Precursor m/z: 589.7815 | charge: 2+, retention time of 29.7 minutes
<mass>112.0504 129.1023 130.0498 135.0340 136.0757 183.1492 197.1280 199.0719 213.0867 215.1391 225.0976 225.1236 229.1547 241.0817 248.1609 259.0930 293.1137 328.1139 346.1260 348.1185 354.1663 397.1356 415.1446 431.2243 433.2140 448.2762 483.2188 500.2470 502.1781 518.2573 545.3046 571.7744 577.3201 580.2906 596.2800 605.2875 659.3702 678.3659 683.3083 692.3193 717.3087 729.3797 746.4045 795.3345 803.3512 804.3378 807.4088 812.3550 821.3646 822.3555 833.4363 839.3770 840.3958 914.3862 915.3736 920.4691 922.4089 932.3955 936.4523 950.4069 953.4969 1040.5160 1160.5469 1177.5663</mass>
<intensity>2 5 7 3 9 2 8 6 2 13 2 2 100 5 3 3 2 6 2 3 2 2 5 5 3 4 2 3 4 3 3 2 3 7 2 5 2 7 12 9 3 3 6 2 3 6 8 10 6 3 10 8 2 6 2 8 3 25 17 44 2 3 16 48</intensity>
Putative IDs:
* [Acetyl]-SESSSKSSQPL (prob. 99%)
PTMs: acetylation on the N-terminus; Elemental formula: C47H79N13O22; Monoisotopic mass: 1177.5463 Da; Precursor error: +1.9 ppm; Share of listed intensity explained: 48%; Backbone bonds with an ion: 7 of 10; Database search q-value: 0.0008; Protein: High mobility group protein HMG-I/HMG-Y (HMGA1, P17096); Position in protein: 2-12
Annotated peaks: 130.0498 b1+ | 229.1547 y2+ | 241.0817 b2-H2O+ | 259.0930 b2+ | 328.1139 b3-H2O+ | 346.1260 b3+ | 415.1446 b4-H2O+ | 431.2243 int(KSSQ) | 502.1781 b5-H2O+ | 659.3702 y6+ | 717.3087 b7-H2O+ | 729.3797 y7-NH3+ | 746.4045 y7+ | 804.3378 b8-H2O+ | 822.3555 b8+ | 833.4363 y8+ | 920.4691 y9+ | 922.4089 a9+ | 932.3955 b9-H2O+ | 950.4069 b9+
Likely interfering peptide: DSYESYGNSR, 2+, precursor 589.24. Ions: 433.2140 y4+ | 596.2800 y5+ | 683.3083 y6+ | 812.3550 y7+

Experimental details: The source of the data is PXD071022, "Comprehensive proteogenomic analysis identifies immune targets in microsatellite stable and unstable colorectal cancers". Sample: Homo sapiens. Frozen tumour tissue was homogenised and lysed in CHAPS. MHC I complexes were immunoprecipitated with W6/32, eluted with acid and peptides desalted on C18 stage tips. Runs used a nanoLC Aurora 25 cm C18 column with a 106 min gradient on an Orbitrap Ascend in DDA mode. The workflow contained no protease digestion step. The mass spectrometer used for acquisition was Orbitrap Ascend.